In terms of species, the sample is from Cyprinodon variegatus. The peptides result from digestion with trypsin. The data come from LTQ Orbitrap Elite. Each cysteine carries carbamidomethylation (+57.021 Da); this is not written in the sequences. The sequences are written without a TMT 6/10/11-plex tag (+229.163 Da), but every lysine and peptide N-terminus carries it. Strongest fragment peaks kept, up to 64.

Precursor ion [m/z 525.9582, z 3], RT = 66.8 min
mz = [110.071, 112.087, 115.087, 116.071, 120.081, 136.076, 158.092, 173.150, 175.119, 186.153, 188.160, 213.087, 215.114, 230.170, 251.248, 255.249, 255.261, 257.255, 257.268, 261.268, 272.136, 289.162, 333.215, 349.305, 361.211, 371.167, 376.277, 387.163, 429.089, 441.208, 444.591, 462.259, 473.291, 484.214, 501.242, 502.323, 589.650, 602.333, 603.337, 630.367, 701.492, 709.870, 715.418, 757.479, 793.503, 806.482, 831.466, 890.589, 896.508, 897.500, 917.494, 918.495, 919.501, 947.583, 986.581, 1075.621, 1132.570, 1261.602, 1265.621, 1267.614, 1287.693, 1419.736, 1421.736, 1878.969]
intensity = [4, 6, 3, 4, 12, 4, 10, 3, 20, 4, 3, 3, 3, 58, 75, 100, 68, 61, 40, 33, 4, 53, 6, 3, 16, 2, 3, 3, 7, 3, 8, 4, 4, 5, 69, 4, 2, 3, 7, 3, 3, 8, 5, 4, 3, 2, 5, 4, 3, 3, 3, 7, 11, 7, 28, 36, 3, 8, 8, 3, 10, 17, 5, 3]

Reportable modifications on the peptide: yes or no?
Yes, the peptide has deamidation on N7.

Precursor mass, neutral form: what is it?
It comes to 1574.853 Da, via (m/z − 1.00728) × 3.

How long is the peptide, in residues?
Its length is 10 residues.

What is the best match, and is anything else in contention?
MIEKDPN(deam)GGR
Reliability: almost certain
Runners-up: n/a

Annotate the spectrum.
y1+ 175.119 | y3+ 289.162 | y5+ 501.242 | b1+ 361.211 | b3+ 603.337 | b5+ 1075.621 | b7+ 1287.693 | y1-NH3+ 158.092 | y2-NH3+ 215.114 | y3-NH3+ 272.136 | y4-NH3+ 387.163 | y5-NH3+ 484.214 | a1+ 333.215 | int(EKD) 602.333 | int(IEKD) 715.418 | immonium R-NH3 112.087 | cleaved tag 230.170